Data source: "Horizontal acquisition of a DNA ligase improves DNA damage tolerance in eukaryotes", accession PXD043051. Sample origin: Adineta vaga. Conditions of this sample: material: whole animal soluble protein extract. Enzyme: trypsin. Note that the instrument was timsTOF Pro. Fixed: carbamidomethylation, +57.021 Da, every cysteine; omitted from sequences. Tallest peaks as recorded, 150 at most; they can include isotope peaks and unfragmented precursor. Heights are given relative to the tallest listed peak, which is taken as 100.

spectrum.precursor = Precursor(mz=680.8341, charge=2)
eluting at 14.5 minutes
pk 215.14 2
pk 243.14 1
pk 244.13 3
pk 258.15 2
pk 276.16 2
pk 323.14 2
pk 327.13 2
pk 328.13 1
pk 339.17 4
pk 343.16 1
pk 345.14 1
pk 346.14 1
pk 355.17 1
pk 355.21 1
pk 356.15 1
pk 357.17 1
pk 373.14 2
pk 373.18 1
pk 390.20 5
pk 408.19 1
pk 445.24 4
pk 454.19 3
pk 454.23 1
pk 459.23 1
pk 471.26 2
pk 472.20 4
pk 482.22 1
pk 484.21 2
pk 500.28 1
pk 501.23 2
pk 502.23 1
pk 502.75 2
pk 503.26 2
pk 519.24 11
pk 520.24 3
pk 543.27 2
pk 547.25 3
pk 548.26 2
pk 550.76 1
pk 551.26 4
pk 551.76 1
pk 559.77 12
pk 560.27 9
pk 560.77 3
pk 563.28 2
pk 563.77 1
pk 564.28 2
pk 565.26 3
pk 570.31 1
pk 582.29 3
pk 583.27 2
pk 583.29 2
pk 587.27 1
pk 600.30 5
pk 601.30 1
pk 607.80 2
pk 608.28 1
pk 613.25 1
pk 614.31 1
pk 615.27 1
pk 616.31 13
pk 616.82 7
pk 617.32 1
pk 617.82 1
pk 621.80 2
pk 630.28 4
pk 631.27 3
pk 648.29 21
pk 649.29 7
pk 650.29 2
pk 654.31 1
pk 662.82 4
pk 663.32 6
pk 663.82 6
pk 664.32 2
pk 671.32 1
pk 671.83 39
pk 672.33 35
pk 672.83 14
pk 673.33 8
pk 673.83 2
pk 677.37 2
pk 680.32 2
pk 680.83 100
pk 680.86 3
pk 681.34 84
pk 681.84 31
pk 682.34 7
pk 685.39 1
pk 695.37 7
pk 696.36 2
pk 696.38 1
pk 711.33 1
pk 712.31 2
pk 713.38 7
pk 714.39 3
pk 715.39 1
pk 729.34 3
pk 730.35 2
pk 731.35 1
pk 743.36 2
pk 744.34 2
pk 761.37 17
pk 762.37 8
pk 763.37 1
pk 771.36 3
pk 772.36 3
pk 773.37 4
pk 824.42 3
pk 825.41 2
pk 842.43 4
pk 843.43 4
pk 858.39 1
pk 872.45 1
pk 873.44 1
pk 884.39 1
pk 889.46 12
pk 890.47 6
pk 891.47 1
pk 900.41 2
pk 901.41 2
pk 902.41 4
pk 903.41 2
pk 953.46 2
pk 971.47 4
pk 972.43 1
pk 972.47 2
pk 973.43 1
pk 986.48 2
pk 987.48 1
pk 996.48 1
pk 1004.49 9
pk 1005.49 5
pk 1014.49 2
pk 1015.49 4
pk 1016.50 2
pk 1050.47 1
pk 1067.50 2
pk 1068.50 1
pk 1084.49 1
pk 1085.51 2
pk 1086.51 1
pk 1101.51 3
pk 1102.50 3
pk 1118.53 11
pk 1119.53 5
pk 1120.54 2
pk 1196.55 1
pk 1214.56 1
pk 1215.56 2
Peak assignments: none
Peptide candidates: unassigned
Precursor neutral mass: 1359.654 Da